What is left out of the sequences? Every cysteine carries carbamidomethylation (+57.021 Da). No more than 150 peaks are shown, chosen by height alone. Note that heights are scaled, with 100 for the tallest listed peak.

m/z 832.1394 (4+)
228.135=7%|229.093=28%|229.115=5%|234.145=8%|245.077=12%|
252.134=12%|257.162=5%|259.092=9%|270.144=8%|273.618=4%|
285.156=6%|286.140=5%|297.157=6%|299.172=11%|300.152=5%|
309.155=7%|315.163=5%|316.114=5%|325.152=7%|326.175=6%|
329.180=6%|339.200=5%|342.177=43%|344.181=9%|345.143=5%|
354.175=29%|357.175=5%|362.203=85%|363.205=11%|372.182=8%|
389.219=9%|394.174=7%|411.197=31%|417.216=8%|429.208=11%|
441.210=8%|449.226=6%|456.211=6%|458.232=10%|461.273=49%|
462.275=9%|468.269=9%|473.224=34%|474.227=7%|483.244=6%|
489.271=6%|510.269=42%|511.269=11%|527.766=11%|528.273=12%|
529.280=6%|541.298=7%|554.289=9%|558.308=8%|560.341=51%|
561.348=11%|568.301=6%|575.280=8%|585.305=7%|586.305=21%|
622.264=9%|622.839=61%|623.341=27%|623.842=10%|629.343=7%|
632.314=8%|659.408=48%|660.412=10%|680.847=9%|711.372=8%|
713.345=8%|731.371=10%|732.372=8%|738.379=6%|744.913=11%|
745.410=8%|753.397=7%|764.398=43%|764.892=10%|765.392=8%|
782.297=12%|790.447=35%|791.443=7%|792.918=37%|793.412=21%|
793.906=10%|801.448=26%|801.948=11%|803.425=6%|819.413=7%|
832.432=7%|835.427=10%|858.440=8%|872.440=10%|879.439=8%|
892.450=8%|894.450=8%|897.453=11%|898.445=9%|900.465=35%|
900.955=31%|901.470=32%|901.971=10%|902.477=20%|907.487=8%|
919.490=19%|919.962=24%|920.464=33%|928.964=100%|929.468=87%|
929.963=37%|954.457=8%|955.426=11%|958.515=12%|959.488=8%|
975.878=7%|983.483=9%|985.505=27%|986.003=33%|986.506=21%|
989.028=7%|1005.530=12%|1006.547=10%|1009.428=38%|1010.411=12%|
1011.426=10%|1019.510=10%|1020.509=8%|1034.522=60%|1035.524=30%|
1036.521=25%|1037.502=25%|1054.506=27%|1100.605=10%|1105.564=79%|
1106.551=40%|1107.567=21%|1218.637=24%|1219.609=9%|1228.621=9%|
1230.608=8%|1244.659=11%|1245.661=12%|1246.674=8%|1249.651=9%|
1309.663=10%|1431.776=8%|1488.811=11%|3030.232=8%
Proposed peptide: TLEEIGLDWHTNDDMSSYIADEMVVVSQK
Certainty: fairly high
Modified residues: none; Formula: C143H221N35O52S2; Precursor mass error: +3.6 ppm; Explained intensity: 27%; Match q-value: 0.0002; Measured neutral mass: 3324.528 Da; Order not fixed by the main ion series: T1-E3, G6-Y18, S27-K29
Fragment ions: 257.162 [y2-H2O], 286.140 [internal-GLD], 297.157 [internal-VSQ-H2O], 300.152 [internal-EIG], 315.163 [internal-VSQ], 316.114 [internal-ADE], 344.181 [b3], 362.203 [y3], 363.205 [y3 isotope], 461.273 [y4], 462.275 [y4 isotope], 473.224 [b4], 474.227 [b4 isotope], 558.308 [a5], 560.341 [y5], 561.348 [y5 isotope], 568.301 [b5-H2O], 586.305 [b5], 659.408 [y6], 660.412 [y6 isotope], 790.447 [y7], 919.490 [y8], 1034.522 [y9], 1035.524 [y9 isotope], 1036.521 [y9 2nd isotope], 1105.564 [y10], 1218.637 [y11]

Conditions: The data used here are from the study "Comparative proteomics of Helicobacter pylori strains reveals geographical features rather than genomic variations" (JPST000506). Sample conditions: organism: Helicobacter pylori. The proteins underwent trypsin digestion.